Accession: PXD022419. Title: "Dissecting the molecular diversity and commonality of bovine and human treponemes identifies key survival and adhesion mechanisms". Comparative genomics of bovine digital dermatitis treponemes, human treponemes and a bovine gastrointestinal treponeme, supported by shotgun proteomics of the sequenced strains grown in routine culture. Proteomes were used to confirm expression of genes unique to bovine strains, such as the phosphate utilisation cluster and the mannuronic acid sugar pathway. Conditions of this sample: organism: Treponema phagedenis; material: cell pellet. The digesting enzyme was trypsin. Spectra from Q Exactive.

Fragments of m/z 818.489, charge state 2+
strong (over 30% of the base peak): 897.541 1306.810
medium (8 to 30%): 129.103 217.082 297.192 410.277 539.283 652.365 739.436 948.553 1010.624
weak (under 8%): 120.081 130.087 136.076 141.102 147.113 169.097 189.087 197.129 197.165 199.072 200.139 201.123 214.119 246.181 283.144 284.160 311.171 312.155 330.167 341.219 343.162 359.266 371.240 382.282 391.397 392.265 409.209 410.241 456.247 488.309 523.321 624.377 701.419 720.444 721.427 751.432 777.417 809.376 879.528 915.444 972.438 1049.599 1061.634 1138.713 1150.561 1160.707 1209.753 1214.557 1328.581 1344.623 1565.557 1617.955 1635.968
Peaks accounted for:
  129.10 y1-H2O
  130.09 y1-NH3
  141.10 internal PA-CO
  147.11 y1
  169.10 internal PA
  189.09 a2
  197.13 internal PV
  199.07 b2-H2O
  200.14 internal AK
  201.12 internal SI
  214.12 internal VN
  217.08 b2
  246.18 y2
  297.19 internal PAK
  311.17 internal PVN
  312.16 b3-H2O
  330.17 b3
  343.16 internal NVE
  359.27 y3
  409.21 b4-H2O
  410.24 internal PVNV
  410.28 internal IPAK
  456.25 internal NVEL
  488.31 y4
  539.28 internal PVNVE
  652.37 internal PVNVEL
  701.42 y6
  721.43 b7-H2O
  739.44 b7
  879.53 y8-H2O
  897.54 y8
  1010.62 y9
  1049.60 b10
  1138.71 y10
  1209.75 y11
  1306.81 y12
  1635.97 prec
Peptide matches:
#1 ESIPAKIPVNVELVK (confidence 99%)
PTMs: none
Theoretical neutral mass: 1634.9607 Da
Share of listed intensity explained: 82%
Bond coverage: 12 of 14
Order taken from the database: E1-S2, P8-V9